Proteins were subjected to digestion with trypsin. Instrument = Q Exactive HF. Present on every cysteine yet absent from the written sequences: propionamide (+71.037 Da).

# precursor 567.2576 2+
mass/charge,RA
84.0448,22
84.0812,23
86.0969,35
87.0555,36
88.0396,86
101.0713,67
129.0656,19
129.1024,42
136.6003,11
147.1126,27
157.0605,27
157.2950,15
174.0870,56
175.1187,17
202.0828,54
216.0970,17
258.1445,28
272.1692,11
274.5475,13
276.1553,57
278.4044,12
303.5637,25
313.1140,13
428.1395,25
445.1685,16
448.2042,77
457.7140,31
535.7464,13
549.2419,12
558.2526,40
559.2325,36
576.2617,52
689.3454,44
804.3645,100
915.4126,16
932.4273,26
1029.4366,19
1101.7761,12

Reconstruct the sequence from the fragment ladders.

Precursor at m/z 567.2576 and 2+, hence neutral mass 1132.501 Da.

The y ions, taken from the C-terminus, build up from water plus a proton (19.018):
y1 147.1126: +128.0948 = K
y2 276.1553: +129.0427 = E
y4 448.2042: +172.0489 = a gap (could be D + G, in either order)
y5 576.2617: +128.0575 = Q
y6 689.3454: +113.0837 = L/I
y7 804.3645: +115.0191 = D
y8 932.4273: +128.0628 = Q
Delta (MH+ - last y): 201.08 = a gap (could be N + S, in either order)

b ions: N-terminus first, starting mass one proton (1.007):
b2 202.0828: +201.0755 = a gap (could be N + S, in either order)
b4 445.1685: +243.0857 = a gap (could be D + Q, or E + N, or G + W, in either order)
b5 558.2526: +113.0841 = L/I

What the steps support is [gap 201.0755]QDLQ[gap 172.0489]EK; they leave the rest open. Mass does not tell L from I, so L stands for either.

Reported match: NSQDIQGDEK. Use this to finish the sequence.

201.0755 = NS (calculated 201.075)
172.0489 = GD (calculated 172.048)
The peptide's calculated mass is 1132.500 Da.

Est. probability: 0.99
Explained peaks:
84.0448 immonium E-18
84.0812 immonium K-17
86.0969 immonium L/I
87.0555 a1
88.0396 immonium D
101.0713 immonium Q
129.1024 y1-18
147.1126 y1
174.0870 a2
202.0828 b2
216.0970 int SQ
258.1445 y2-18
276.1553 y2
313.1140 b3-17
428.1395 b4-17
445.1685 b4
448.2042 y4
457.7140 y8-18^2
558.2526 b5
559.2325 y5-17
576.2617 y5
689.3454 y6
804.3645 y7
915.4126 y8-17
932.4273 y8